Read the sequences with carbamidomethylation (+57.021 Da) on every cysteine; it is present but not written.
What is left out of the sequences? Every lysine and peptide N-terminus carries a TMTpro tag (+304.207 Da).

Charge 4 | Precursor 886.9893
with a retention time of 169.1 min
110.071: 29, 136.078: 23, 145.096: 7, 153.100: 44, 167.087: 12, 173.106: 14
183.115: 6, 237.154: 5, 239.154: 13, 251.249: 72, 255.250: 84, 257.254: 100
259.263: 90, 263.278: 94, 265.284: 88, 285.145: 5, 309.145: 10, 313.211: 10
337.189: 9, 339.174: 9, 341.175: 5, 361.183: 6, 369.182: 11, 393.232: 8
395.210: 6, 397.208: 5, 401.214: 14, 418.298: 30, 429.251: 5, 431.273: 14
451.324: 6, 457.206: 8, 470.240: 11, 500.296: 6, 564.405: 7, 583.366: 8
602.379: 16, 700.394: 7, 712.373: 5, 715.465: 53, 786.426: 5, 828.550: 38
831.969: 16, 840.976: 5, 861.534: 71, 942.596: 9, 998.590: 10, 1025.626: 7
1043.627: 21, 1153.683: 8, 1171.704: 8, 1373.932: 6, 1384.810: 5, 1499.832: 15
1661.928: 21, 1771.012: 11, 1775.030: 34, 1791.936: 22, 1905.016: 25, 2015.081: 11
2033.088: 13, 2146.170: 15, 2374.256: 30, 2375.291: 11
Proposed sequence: IPSLLNTQPMLQLEYTATDLHPEALK
Estimated confidence: near certain, 99%
Other possibilities: none
Mods: only the fixed ones | Theoretical neutral mass: 3543.9508 Da | Precursor mass error: -6.4 ppm | Intensity explained: 37% | Cleavages seen: 17 of 25
Assignments: 451.324: y1; 564.405: y2; 861.534: y5; 431.273: y5(2+); 998.590: y6; 1499.832: y11; 831.969: y12(2+); 1791.936: y13; 1905.016: y14; 2033.088: y15; 2146.170: y16; 2374.256: y18; 418.298: b1; 602.379: b3; 715.465: b4; 828.550: b5; 942.596: b6; 1043.627: b7; 1171.704: b8; 2015.081: y15-H2O; 1025.626: b7-H2O; 1153.683: b8-H2O; 470.240: QPML internal; 712.373: PMLQLE internal; 110.071: Imm-H; 136.078: Imm-Y

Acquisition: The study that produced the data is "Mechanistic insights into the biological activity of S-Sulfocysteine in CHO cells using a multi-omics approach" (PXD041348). Biological source: Cricetulus griseus. Conditions of this sample: run type: fraction series; strain: CHO-K1 GS; material: cells; extract: tryptic peptides, high pH reversed-phase fraction; fraction: fraction 4. The peptides come from proteins digested with trypsin. The instrument in this experiment was timsTOF Pro.